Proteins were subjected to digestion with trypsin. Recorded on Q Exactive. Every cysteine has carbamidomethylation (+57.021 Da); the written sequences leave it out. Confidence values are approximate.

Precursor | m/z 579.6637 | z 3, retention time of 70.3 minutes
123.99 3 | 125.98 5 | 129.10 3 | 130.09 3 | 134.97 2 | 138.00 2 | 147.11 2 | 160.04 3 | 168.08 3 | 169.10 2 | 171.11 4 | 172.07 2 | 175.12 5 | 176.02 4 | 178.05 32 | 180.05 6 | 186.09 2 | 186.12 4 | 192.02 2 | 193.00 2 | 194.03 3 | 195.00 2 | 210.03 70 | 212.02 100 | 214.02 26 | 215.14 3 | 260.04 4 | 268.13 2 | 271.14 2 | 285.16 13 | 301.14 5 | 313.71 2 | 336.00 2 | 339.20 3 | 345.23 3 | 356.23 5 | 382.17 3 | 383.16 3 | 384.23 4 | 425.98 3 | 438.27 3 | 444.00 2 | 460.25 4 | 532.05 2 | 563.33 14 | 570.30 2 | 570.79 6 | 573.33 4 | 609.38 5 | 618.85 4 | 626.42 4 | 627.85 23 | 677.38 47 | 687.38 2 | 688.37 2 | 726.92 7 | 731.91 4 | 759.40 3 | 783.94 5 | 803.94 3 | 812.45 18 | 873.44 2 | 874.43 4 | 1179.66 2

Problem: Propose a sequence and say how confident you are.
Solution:
#1 LGNVVEGNTQVPVVRR - 0.99

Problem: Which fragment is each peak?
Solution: y1 175.12, y5 626.42, y5++ 313.71, y10++ 563.33, y11++ 627.85, y12++ 677.38, y13++ 726.92, y14++ 783.94, y15++ 812.45, b2 171.11, b3 285.16, b4 384.23, y5-NH3 609.38, y11-H2O++ 618.85, y15-NH3++ 803.94, b3-NH3 268.13, a4 356.23, internal GNV 271.14